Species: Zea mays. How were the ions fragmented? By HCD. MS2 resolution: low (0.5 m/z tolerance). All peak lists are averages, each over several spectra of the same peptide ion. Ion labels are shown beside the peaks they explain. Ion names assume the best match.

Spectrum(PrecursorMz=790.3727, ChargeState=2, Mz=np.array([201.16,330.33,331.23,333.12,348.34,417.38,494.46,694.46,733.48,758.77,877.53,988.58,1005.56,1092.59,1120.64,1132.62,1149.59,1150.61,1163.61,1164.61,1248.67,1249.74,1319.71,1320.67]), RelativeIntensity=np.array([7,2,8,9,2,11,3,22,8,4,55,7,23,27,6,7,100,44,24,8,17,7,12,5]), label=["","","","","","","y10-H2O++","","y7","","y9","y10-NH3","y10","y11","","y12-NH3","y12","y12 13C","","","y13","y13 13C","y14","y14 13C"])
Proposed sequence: MEAVGSQSGATAESVR
Conf.: probable, 90%
Modifications: none | Intensity explained: 75% | Bonds covered: 7 of 15